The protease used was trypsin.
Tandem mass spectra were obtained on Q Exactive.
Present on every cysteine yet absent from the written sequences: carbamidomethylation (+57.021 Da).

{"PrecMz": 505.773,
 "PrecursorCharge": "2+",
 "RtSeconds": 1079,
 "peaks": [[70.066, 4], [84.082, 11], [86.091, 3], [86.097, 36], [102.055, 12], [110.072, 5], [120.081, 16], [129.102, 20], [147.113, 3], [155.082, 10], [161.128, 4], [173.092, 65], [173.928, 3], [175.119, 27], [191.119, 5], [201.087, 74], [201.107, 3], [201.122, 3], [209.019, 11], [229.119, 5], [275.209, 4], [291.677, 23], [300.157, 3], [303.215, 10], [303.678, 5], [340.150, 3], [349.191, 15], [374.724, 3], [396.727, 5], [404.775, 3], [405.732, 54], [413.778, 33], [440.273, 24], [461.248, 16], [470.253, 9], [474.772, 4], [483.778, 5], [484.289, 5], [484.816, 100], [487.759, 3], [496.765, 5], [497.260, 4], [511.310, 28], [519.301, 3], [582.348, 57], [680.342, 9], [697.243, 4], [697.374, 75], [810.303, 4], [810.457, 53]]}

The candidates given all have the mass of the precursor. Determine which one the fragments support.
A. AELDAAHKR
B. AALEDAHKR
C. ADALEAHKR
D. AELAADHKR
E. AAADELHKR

A fits best. Series b and y, matched ions: 12 for A, 5 for B, 5 for C, 9 for D and 4 for E.

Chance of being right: 99%
Marked peaks: y1 +R at 175.119 | y2 +K at 303.215 | y3 +H at 440.273 | y4 +A at 511.310 | y5 +A at 582.348 | y5++ at 291.677 | y6 +D at 697.374 | y6++ at 349.191 | y7 +L at 810.457 | y7++ at 405.732 | y8++ +E at 470.253 | b2 +AE at 201.087 | y6-NH3 at 680.342 | y7-H2O++ at 396.727 | y8-H2O++ at 461.248 | a2 at 173.092 | p-H2O++ at 496.765 | p-NH3++ at 497.260 | int(LD-CO) at 201.122 | int(LD) at 229.119 | int(LDA) at 300.157 | immonium K-NH3 at 84.082 | immonium L/I at 86.097 | immonium E at 102.055 | immonium H at 110.072